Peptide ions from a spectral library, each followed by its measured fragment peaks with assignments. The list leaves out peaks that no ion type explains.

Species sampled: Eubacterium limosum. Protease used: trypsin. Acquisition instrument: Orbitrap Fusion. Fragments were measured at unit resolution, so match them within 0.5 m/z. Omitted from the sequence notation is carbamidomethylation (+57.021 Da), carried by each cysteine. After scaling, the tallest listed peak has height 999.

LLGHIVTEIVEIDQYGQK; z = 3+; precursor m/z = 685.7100
332.2	135	y3
489.0	196	b9++
495.3	230	y4
538.5	401	b10++
540.5	137	y9++
603.1	745	b11++
623.4	97	y5
659.2	999	b12++
738.4	502	y6
739.4	172	y6 isotope
781.2	315	b14++
851.5	305	y7
852.5	129	y7 isotope
862.7	417	b15++
955.3	570	b17++
963.5	103	y8-NH3
976.6	161	b9
980.5	253	y8
981.5	149	y8 isotope
1204.8	120	b11
How sure: very strong, 99%

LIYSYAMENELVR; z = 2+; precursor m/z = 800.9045
274.3	184	y2
387.3	168	y3
390.3	81	b3
459.3	177	b4-H2O
516.3	162	y4
622.4	299	b5-H2O
630.5	421	y5
631.4	86	y5 isotope
640.4	181	b5
688.0	932	y11++
693.4	176	b6-H2O
694.6	74	b6-H2O isotope
711.5	280	b6
712.6	78	b6 isotope
759.5	582	y6
760.4	190	y6 isotope
791.8	349	p-H2O++
824.5	115	b7-H2O
842.5	183	b7
843.5	76	b7 isotope
890.5	716	y7
891.5	226	y7 isotope
953.5	99	b8-H2O
961.5	999	y8
962.6	309	y8 isotope
971.6	231	b8
1085.6	79	b9
1124.6	270	y9
1125.6	131	y9 isotope
1211.6	355	y10
1212.6	119	y10 isotope
1214.6	180	b10
1215.6	87	b10 isotope
1310.7	87	b11-NH3
1327.7	333	b11
1328.7	149	b11 isotope
1374.7	298	y11
1375.7	152	y11 isotope
1408.8	127	b12-H2O
1409.7	135	b12-NH3
1426.8	548	b12
1427.7	280	b12 isotope
How sure: very strong, 99%